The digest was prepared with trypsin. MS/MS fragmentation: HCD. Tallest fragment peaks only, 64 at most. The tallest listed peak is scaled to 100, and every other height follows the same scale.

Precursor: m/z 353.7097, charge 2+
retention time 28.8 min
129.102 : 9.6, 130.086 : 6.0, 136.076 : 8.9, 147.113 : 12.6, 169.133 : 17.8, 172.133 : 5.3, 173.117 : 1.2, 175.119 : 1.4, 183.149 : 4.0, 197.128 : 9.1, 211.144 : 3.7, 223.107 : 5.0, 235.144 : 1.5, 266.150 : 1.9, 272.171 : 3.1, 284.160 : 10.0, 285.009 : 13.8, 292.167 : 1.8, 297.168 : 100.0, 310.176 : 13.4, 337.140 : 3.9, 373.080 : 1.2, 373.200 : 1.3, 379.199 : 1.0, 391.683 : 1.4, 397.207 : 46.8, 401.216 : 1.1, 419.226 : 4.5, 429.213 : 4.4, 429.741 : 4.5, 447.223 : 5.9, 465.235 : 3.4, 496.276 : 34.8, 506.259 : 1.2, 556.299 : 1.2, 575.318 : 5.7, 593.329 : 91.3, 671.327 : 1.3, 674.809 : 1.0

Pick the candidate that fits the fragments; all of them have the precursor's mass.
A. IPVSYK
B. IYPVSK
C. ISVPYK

A, namely IPVSYK.

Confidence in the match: 0.98
Peaks accounted for: {"297.168": "y5^2", "593.329": "y5", "397.207": "y3", "496.276": "y4", "169.133": "PV-28 internal", "310.176": "y2", "147.113": "y1", "284.160": "PVS internal", "129.102": "y1-18", "197.128": "PV internal", "136.076": "immonium Y", "130.086": "y1-17", "447.223": "PVSY internal", "575.318": "y5-18", "183.149": "a2", "211.144": "b2", "266.150": "PVS-18 internal", "292.167": "y2-18", "379.199": "y3-18"}